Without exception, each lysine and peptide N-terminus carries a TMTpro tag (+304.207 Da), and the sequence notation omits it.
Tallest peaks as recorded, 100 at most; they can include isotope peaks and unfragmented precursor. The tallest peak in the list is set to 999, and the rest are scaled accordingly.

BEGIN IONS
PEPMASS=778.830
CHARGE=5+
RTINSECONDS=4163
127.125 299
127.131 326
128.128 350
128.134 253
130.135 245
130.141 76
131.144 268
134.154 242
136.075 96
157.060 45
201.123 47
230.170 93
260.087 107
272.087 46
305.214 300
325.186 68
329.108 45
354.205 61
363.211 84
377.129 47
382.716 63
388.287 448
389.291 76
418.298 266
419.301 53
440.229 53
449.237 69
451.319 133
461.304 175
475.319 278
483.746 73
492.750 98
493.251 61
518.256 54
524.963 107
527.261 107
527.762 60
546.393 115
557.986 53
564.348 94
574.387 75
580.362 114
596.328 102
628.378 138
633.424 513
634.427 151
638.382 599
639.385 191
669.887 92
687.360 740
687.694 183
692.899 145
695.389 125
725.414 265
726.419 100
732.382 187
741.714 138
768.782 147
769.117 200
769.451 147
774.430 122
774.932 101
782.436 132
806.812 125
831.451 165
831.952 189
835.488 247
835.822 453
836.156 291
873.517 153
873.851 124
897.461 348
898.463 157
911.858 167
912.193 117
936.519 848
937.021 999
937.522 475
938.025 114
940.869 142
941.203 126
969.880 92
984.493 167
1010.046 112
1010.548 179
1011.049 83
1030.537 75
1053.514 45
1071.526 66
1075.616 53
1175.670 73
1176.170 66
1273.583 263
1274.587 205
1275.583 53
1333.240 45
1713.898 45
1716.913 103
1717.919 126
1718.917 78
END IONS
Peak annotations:
y_10²⁺ 13C	937.021
y_10²⁺	936.519
b_3	638.382
internal SLK	633.424
y_10²⁺ 13C2	937.522
y_13³⁺ 13C	835.822
reporter	128.128
b_6	897.461
reporter	127.131
whole tag	305.214
reporter	127.125
y_13³⁺ 13C2	836.156
b_2	475.319
reporter	131.144
b_1	418.298
b_4	725.414
b_10	1273.583
reporter	128.134
y_13³⁺	835.488
reporter	130.135
reporter	134.154
b_10 13C	1274.587
y_11³⁺ 13C	769.117
b_3 13C	639.385
y_8²⁺ 13C	831.952
b_14²⁺ 13C	1010.548
b_7	984.493
y_8²⁺	831.451
b_6 13C	898.463
internal SLK 13C	634.427
y_11³⁺ 13C2	769.451
y_11³⁺	768.782
y_6²⁺	692.899
y_5²⁺	628.378
y_1	451.319
b_5	782.436
y_3	695.389
y_7²⁺	774.430
internal LK	546.393
y_10²⁺ 13C3	938.025
y_2	580.362
b_14²⁺	1010.046
internal SGD	260.087
y_7²⁺ 13C	774.932
b_4 13C	726.419
Y immonium	136.075
y_4²⁺	564.348
b_14²⁺ 13C2	1011.049
reporter	130.141
internal PLN	325.186
b_8	1071.526
b_10 13C2	1275.583
b_1 13C	419.301
internal DSSS	377.129
internal IS	201.123
b_8-H2O	1053.514
Top hit: IGYSGDSSSDISLKPLNYEQKDEK
Assignment confidence: 99%
Competing matches: -
Modified residues: only the fixed ones
Molecular formula: C147[13C]28H281N33[15N]8O56
Bond coverage: 20 of 23
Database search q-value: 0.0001
Residues whose order the peaks leave open: S9-D10, S12-L13, P15-L16

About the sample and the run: The digest was prepared with trypsin. Tandem mass spectra were obtained on Orbitrap Fusion Lumos.